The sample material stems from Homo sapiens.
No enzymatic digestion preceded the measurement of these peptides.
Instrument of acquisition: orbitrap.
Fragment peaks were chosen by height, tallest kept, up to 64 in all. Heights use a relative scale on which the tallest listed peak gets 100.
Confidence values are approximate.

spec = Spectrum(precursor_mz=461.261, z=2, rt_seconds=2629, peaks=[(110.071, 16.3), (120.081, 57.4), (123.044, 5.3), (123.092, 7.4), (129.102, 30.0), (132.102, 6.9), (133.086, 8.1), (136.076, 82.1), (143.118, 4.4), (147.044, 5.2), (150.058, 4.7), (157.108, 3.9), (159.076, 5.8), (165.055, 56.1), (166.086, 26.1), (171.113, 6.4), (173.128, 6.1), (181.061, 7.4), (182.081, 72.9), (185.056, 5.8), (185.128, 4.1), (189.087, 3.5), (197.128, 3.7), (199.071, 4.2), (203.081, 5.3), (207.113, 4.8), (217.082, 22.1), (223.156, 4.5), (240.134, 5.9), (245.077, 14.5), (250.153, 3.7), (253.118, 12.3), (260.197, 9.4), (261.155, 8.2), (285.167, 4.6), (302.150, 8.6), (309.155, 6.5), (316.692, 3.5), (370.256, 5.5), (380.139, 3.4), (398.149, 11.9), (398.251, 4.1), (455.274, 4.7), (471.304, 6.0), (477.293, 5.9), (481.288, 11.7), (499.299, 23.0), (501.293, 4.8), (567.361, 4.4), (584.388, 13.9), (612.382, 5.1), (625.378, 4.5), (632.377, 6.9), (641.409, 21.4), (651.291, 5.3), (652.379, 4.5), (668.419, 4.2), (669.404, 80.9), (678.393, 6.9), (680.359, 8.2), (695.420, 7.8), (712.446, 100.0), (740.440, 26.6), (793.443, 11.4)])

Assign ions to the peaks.
imm(Y) = 136.076; y1 = 182.081; b4++ = 250.153; y2 = 253.118; b2 = 285.167; a3 = 370.256; b3 = 398.251; a4 = 471.304; b4-H2O = 481.288; b4 = 499.299; a5 = 584.388; b5 = 612.382; a6 = 641.409; b6-NH3 = 652.379; b6 = 669.404; a7 = 712.446; b7 = 740.440

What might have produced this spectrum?
RQLTLGAY
Match confidence: secure, 99%